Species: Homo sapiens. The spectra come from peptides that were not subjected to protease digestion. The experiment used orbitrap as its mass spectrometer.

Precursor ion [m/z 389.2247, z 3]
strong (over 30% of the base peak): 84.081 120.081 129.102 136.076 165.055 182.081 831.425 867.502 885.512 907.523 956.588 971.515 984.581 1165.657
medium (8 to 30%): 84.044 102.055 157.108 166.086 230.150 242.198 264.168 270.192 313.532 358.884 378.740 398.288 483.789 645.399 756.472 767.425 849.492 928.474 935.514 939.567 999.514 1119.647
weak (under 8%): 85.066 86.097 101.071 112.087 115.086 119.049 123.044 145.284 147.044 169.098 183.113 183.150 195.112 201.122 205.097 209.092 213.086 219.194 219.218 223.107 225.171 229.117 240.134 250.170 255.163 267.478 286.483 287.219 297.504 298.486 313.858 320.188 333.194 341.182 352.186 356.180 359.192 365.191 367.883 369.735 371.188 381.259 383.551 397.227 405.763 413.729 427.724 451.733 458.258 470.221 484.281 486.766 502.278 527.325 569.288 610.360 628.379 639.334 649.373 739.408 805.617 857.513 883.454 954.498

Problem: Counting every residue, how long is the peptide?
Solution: The peptide has 9 residues.

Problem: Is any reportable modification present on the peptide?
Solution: The answer is no.

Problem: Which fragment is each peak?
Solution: 182.08 y1 +Y, 639.33 y5, 270.19 b2 +RI, 398.29 b3 +K, 527.33 b4 +E, 264.17 b4(2+), 628.38 b5 +T, 756.47 b6 +K, 378.74 b6(2+), 885.51 b7 +E, 984.58 b8 +V, 381.26 b3-NH3, 255.16 b4-H2O(2+), 610.36 b5-H2O, 369.74 b6-H2O(2+), 867.50 b7-H2O, 483.79 b8-H2O(2+), 484.28 b8-NH3(2+), 242.20 a2, 956.59 a8, 383.55 parent-NH3(3+), 1165.66 parent, 341.18 int(KET-H2O), 359.19 int(KET), 458.26 int(TKEV), 84.04 imm. E-H2O, 84.08 imm. K-NH3, 86.10 imm. L/I, 102.06 imm. E, 112.09 imm. R-NH3, 136.08 imm. Y

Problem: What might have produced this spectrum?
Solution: RIKETKEVY, near certain

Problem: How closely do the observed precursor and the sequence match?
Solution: Calculated m/z: 389.2240; error: +1.7 ppm.